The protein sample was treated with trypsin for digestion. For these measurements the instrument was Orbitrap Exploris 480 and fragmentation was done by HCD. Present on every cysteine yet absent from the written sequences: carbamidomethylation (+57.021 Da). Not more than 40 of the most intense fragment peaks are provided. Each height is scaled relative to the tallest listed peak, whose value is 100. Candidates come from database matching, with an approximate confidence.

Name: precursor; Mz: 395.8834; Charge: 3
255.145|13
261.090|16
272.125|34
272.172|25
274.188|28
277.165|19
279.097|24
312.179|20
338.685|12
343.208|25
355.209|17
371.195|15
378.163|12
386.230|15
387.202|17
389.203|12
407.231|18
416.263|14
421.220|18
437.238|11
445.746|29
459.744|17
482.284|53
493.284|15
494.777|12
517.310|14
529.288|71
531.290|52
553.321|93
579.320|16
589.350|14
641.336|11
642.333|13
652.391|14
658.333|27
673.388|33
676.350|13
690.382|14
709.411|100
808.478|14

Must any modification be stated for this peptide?
No.

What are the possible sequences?
VYDVGVAGIHR
Confidence in the match: 0.99

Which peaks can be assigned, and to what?
272.13 -> internal-DVG, 277.17 -> y5^2, 312.18 -> y2, 355.21 -> y7^2, 371.20 -> internal-DVGV, 378.16 -> b3, 482.28 -> y4, 553.32 -> y5, 652.39 -> y6, 709.41 -> y7, 808.48 -> y8

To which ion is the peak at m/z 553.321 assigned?
The ion y5 gives the peak at m/z 553.321; it corresponds to the last 5 residues (AGIHR), charge 1+.

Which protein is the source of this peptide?
Circadian phase modifier CpmA-like protein (MXAN_6690, Q1CXR6), residues 149 to 159.

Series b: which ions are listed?
b3.